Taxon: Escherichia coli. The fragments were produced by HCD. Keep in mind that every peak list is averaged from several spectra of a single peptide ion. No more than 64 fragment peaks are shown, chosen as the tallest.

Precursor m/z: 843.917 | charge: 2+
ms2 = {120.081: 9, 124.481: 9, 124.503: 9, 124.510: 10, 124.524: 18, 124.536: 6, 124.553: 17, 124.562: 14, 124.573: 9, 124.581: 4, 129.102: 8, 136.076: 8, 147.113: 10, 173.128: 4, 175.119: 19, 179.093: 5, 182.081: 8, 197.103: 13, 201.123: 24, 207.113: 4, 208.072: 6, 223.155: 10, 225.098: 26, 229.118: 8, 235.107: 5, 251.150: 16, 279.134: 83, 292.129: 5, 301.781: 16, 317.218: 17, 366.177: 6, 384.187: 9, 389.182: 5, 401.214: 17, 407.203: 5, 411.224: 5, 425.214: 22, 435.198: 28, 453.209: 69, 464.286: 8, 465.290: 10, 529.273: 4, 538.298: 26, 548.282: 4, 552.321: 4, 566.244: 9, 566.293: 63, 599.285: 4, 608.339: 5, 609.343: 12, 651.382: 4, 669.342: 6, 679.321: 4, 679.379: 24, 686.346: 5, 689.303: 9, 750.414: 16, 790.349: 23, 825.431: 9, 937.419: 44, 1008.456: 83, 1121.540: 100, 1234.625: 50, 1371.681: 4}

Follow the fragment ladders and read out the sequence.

Charge 2+ and m/z 843.917 put the neutral mass of the precursor at 1685.819 Da.

y series | from C-terminus | start H2O + H+ (19.018):
y1 175.119: +156.101 = R
y3 401.214: +226.095 = a gap, perhaps E + P
y4 529.273: +128.059 = Q
y ion 689.303: +160.030 = a gap, perhaps C + G
y ion 790.349: +101.046 = T
y ion 937.419: +147.070 = F
y ion 1008.456: +71.037 = A
y ion 1121.540: +113.084 = L/I
y ion 1234.625: +113.085 = L/I
y ion 1371.681: +137.056 = H
Step from the final y ion to the whole peptide (MH+): 315.15 = a gap, not read here

Beginning at a proton (1.007), read the b ions from the N-terminus:
b2 229.118: +228.111 = a gap, perhaps D + L/I, or E + V, or M + P
b4 453.209: +224.091 = a gap, perhaps H + S
b5 566.293: +113.084 = L/I
b6 679.379: +113.086 = L/I
b7 750.414: +71.035 = A

b 229.118 plus y 1371.681 differs from the neutral mass plus two protons by 87.04 = S

Result: <228.111>SHLLAFT<160.030>Q<226.095>R, incomplete where a mass is shown. Mass does not tell L from I, so L stands for either.

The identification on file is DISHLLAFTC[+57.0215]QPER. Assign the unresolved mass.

- DI: calculated 228.111, observed 228.111
- C[+57.0215]: calculated 160.031, observed 160.030
- PE: calculated 226.095, observed 226.095
Peptide mass: 1685.820 Da (calculated).

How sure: high, 99%
Fragment assignments:
  175.119 y1 +R
  401.214 y3 +PE
  529.273 y4 +Q
  689.303 y5 +C[+57.0215]
  790.349 y6 +T
  937.419 y7 +F
  1008.456 y8 +A
  1121.540 y9 +L
  1234.625 y10 +L
  1371.681 y11 +H
  686.346 y11 2+
  229.118 b2 +DI
  453.209 b4 +SH
  566.293 b5 +L
  679.379 b6 +L
  750.414 b7 +A
  384.187 y3-NH3
  435.198 b4-H2O
  548.282 b5-H2O
  201.123 a2
  425.214 a4
  538.298 a5
  651.382 a6
  197.103 SH-CO internal
  223.155 HL-CO internal
  225.098 SH internal
  251.150 HL internal
  120.081 imm. F